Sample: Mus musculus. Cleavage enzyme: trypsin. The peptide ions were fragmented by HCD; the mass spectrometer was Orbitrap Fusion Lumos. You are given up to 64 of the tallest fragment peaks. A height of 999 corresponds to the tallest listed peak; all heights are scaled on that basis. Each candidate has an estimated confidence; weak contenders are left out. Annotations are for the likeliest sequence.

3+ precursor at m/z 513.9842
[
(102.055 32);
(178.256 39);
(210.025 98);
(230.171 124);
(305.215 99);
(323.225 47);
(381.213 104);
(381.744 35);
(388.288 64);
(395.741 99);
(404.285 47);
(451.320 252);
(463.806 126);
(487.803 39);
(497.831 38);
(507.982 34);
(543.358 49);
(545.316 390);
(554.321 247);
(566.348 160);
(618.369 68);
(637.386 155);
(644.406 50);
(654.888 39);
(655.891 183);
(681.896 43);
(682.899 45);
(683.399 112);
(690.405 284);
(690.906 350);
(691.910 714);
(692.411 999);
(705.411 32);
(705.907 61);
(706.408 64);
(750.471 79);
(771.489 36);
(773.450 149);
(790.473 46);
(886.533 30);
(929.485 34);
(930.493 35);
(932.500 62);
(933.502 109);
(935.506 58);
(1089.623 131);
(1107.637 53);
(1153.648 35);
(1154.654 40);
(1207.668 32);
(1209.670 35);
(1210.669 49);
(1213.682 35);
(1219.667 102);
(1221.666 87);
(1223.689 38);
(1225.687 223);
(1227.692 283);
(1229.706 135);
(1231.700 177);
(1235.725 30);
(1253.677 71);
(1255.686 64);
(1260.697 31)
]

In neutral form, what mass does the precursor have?
1538.931 Da. Working: subtract the proton mass 1.00728 from the m/z, then multiply by 3.

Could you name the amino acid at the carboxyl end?
That is lysine (K).

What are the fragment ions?
451.320 [y1 +K[+304.2071]] | 566.348 [y2 +D] | 637.386 [y3 +A] | 750.471 [y4 +L] | 404.285 [b1 +[+304.2071]-V] | 790.473 [b4 +RTE] | 395.741 [b4²⁺] | 487.803 [b6²⁺ +LA] | 1089.623 [b7 +D] | 545.316 [b7²⁺] | 543.358 [b2-NH3] | 644.406 [b3-NH3] | 773.450 [b4-NH3] | 886.533 [b5-NH3] | 507.982 [p-H2O³⁺] | 102.055 [Imm-E] | 305.215 [tag ion]

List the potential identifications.
[+304.2071]-VRTELADK[+304.2071]
Match probability: 0.99
Not ruled out: n/a

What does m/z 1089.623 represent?
It is b7 at m/z 1089.623: the first 7 residues (VRTELAD), charge 1+.

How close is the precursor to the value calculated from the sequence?
The calculated value is m/z 513.9832, and the resulting error is +2.0 ppm.

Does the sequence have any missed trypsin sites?
The enzyme failed to cut after R2, giving a count of 1.

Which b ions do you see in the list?
b1, b4, b6 and b7.